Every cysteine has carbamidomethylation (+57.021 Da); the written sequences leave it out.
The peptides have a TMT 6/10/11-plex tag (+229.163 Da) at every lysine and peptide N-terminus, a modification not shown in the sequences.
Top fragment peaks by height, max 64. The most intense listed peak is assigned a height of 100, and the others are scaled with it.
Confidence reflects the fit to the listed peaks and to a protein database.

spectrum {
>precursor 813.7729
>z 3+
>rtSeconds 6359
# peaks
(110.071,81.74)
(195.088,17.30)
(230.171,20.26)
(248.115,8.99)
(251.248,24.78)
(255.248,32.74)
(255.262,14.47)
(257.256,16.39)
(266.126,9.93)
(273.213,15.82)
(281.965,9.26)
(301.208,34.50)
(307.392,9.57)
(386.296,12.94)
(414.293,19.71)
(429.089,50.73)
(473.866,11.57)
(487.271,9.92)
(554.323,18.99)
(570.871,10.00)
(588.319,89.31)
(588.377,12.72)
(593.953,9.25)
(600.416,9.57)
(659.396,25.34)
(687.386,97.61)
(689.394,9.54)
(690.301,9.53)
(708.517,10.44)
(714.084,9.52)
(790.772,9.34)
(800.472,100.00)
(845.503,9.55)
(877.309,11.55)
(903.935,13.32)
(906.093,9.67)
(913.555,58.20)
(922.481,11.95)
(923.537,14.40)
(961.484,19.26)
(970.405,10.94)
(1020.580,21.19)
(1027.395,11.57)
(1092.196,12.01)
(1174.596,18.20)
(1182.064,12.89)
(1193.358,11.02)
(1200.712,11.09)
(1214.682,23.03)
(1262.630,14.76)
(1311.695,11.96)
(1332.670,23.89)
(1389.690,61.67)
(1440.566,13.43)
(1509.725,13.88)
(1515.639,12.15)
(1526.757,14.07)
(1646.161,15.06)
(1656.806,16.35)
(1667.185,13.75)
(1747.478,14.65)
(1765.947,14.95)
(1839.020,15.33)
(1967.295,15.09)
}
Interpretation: AGETVLIHGASGGVGVAACQLSR, 90%
Mods: only the fixed ones; Elemental formula: C100[13C]4H176N31[15N]O33S; Mass error: +2.7 ppm; Backbone bonds with an ion: 10 of 22; Species: Cyprinodon variegatus; Precursor neutral mass: 2438.297 Da
Fragment ions: 961.484 = y9, 1174.596 = y12, 1332.670 = y14, 1389.690 = y15, 1526.757 = y16, 301.208 = b1, 487.271 = b3, 588.319 = b4, 687.386 = b5, 800.472 = b6, 913.555 = b7, 554.323 = b9++, 1509.725 = y16-NH3, 273.213 = a1, 659.396 = a5, 195.088 = internal HG, 266.126 = internal HGA, 110.071 = imm(H), 230.171 = intact tag

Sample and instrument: The sample was obtained from Cyprinodon variegatus. Sample details: run type: fraction series; material: liver; sex: male; TMT mix: 5 ethinyl estradiol 100 ng/L pools and 5 solvent control (DMSO) pools; time: 7 days exposure. Proteins were cut into peptides with trypsin. Acquired on LTQ Orbitrap Elite.